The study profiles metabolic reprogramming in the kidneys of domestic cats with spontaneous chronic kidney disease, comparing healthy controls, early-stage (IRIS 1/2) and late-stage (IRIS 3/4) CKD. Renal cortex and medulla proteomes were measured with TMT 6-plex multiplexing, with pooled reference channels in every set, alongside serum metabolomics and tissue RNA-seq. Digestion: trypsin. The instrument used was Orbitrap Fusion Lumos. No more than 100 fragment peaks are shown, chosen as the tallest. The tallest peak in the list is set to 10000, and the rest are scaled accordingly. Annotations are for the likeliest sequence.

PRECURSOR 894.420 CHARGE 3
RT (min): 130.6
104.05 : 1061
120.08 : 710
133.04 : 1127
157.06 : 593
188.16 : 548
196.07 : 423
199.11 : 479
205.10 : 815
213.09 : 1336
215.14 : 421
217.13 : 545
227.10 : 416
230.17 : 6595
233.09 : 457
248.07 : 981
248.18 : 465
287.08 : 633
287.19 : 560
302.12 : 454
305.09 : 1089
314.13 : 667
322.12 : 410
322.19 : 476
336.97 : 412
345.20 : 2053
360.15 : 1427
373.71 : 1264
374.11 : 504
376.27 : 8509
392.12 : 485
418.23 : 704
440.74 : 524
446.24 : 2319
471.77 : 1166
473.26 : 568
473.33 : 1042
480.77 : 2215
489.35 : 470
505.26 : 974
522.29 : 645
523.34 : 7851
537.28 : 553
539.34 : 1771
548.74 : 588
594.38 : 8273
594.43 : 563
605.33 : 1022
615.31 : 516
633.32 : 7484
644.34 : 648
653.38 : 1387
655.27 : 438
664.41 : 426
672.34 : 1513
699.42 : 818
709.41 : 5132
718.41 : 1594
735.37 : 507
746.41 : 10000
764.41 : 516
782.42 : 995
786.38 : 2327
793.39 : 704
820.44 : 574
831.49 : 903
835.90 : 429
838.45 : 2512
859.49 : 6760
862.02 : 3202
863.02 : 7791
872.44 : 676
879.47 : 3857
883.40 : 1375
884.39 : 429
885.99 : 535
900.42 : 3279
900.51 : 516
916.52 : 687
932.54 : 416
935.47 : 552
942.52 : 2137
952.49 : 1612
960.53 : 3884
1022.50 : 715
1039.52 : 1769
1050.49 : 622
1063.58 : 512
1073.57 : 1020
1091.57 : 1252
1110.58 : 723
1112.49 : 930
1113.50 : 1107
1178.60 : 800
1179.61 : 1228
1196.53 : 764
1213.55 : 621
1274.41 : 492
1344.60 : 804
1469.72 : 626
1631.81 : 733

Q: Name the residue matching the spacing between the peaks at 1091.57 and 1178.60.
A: Taking the difference yields 87.03, in agreement with serine (S), residue mass 87.03.

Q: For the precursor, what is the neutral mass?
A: A neutral mass of 2680.238 Da follows from (m/z − 1.00728) × 3.

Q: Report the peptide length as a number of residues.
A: Residue count: 20.

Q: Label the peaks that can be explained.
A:
y1 +K[TMT6plex]: 376.27
y2 +F: 523.34
y3 +A: 594.38
y4 +N[Deamidated]: 709.41
y5 +E: 838.45
y6 +N: 952.49
y7 +S: 1039.52
b1 +[TMT6plex]-G: 287.19
b2 +M: 418.23
b3 +S: 505.26
b4 +Q: 633.32
b5 +L: 746.41
b6 +I: 859.49
b7 +T: 960.53
b8 +M: 1091.57
b9 +S: 1178.60
y5-H2O: 820.44
y6-NH3: 935.47
y7-NH3: 1022.50
b4-H2O: 615.31
b7-H2O: 942.52
b8-H2O: 1073.57
a4: 605.33
a5: 718.41
a6: 831.49
a7: 932.54
a8: 1063.58
int. TM-CO: 205.10
int. IT: 215.14
int. TM: 233.09
int. SC[Carbamidomethyl]: 248.07
int. SC[Carbamidomethyl]G-H2O: 287.08
int. SC[Carbamidomethyl]G: 305.09
int. SC[Carbamidomethyl]GS: 392.12
M immonium: 104.05
F immonium: 120.08
C(cam) immonium: 133.04
intact tag: 230.17

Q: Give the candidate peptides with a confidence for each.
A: [TMT6plex]-GMSQLITMSC[Carbamidomethyl]GSC[Carbamidomethyl]SNEN[Deamidated]AFK[TMT6plex] - 0.99

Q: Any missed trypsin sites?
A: Zero missed sites.

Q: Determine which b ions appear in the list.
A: b1, b2, b3, b4, b5, b6, b7, b8 and b9.

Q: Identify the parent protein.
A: 4-aminobutyrate aminotransferase, mitochondrial (ABAT, A0ABI7WPM3), residues 154 to 173.

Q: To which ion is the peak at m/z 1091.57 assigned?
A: The peak at m/z 1091.57 comes from b8, that is, the first 8 residues (GMSQLITM), charge 1+.